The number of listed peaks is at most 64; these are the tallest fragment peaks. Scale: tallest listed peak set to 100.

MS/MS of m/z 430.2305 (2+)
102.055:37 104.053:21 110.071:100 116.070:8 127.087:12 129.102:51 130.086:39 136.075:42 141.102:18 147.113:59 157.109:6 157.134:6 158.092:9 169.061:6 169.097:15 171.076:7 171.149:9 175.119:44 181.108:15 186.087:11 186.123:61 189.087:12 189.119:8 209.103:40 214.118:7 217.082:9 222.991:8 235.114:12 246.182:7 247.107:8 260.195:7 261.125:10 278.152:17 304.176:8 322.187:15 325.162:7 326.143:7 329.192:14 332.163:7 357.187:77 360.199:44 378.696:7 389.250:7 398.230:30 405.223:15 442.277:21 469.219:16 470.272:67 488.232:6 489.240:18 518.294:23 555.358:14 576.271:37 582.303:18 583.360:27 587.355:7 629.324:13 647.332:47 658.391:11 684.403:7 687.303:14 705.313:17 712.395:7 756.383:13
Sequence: HAIM[+15.9949]LMK, 99%
Elemental formula: C37H66N10O9S2
Share of listed intensity explained: 37%
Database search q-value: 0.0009
Peak identities:
102.055 37 unknown
104.053 21 M immonium
110.071 100 H immonium
116.070 8 unknown
127.087 12 unknown
129.102 51 y1-H2O
130.086 39 y1-NH3
136.075 42 unknown
141.102 18 unknown
147.113 59 y1
157.109 6 unknown
157.134 6 unknown
158.092 9 unknown
169.061 6 unknown
169.097 15 unknown
171.076 7 unknown
171.149 9 unknown
175.119 44 unknown
181.108 15 a2
186.087 11 unknown
186.123 61 unknown
189.087 12 unknown
189.119 8 unknown
209.103 40 b2
214.118 7 unknown
217.082 9 unknown
222.991 8 unknown
235.114 12 b4²⁺
246.182 7 unknown
247.107 8 unknown
260.195 7 unknown
261.125 10 y2-NH3
278.152 17 y2
304.176 8 b3-H2O
322.187 15 b3
325.162 7 unknown
326.143 7 unknown
329.192 14 unknown
332.163 7 internal-AIM[+15.9949]
357.187 77 unknown
360.199 44 unknown
378.696 7 unknown
389.250 7 unknown
398.230 30 parent-CH4SO²⁺
405.223 15 b4-CH4SO
442.277 21 unknown
469.219 16 b4
470.272 67 unknown
488.232 6 unknown
489.240 18 unknown
518.294 23 unknown
555.358 14 unknown
576.271 37 unknown
582.303 18 b5
583.360 27 unknown
587.355 7 y5-CH4SO
629.324 13 unknown
647.332 47 unknown
658.391 11 y6-CH4SO
684.403 7 unknown
687.303 14 unknown
705.313 17 unknown
712.395 7 unknown
756.383 13 unknown

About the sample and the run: The peptides result from digestion with trypsin. Instrument: Q Exactive; fragmentation: HCD.